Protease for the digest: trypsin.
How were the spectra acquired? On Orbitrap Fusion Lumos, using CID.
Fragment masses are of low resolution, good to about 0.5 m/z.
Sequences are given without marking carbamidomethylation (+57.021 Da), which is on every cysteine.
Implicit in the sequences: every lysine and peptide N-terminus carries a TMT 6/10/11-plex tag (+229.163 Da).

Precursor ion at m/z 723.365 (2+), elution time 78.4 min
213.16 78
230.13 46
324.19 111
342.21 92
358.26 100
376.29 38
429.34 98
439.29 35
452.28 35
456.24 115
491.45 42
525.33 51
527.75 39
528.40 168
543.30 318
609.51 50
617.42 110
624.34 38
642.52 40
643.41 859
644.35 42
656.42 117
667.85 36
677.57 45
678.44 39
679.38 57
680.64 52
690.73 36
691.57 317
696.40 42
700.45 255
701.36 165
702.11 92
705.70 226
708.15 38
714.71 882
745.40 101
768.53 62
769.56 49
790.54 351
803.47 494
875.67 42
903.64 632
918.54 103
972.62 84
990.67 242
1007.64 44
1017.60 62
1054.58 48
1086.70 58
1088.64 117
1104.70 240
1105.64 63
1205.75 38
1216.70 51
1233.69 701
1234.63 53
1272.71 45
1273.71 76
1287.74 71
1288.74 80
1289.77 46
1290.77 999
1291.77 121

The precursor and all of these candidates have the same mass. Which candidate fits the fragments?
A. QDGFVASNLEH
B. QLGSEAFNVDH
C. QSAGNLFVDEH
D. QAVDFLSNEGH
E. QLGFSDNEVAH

D fits best. b and y ion matches: 5 for A, 6 for B, 3 for C, 19 for D and 6 for E.

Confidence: firm, 99%
Fragment assignments:
213.16	y2
324.19	y3-H2O
342.21	y3
358.26	b1
429.34	b2
439.29	y4-NH3
456.24	y4
525.33	y5-H2O
528.40	b3
543.30	y5
643.41	b4
644.35	b4 isotope
656.42	y6
714.71	prec-H2O^2+
790.54	b5
803.47	y7
875.67	a6
903.64	b6
918.54	y8
972.62	b7-H2O
990.67	b7
1017.60	y9
1086.70	b8-H2O
1088.64	y10
1104.70	b8
1105.64	b8 isotope
1205.75	a9
1216.70	b9-NH3
1233.69	b9
1234.63	b9 isotope
1272.71	b10-H2O
1273.71	b10-NH3
1290.77	b10
1291.77	b10 isotope